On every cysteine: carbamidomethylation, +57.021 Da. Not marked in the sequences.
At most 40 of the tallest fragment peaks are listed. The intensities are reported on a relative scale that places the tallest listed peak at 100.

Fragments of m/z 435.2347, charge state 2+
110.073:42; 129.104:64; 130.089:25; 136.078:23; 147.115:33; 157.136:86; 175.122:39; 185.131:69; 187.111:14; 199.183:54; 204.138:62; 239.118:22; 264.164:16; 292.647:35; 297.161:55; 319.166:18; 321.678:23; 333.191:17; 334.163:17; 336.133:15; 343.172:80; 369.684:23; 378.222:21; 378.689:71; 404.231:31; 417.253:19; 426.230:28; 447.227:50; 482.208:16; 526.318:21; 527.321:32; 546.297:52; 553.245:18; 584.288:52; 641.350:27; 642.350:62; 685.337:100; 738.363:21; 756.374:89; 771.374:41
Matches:
1. IATHNEGK (confident, 99%)
Formula: C36H60N12O13 | Theoretical neutral mass: 868.4403 Da | Cleavages seen: 6 of 7 | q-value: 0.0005 | Protein match: dITP/XTP pyrophosphatase (rdgB, A0A1D2L735) | Residues: 6-13 | Observed mass: 868.455 Da | Peptide ends: one end was not made by the enzyme
Peak annotations: 110.07: H immonium, 129.10: y1-18, 130.09: y1-17, 147.12: y1, 157.14: a2, 185.13: b2, 187.11: y2-17, 204.14: y2, 239.12: internal-TH, 292.65: y5^2+, 334.16: y6-18^2+, 343.17: y6^2+, 369.68: y7-18^2+, 378.69: y7^2+, 426.23: precursor-18^2+, 447.23: y4, 482.21: internal-THNE, 584.29: y5, 685.34: y6, 738.36: y7-18, 756.37: y7

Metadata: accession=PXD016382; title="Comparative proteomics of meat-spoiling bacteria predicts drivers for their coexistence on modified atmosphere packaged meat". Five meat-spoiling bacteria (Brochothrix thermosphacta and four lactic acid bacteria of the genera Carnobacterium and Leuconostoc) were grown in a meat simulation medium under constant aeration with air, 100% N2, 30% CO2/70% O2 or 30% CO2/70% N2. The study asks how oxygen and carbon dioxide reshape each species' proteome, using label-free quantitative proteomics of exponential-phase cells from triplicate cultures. Conditions of this sample: material: bacterial cells; medium: meat simulation medium; time: exponential growth phase. Cleaved with trypsin. Acquisition: HCD on Q Exactive HF-X.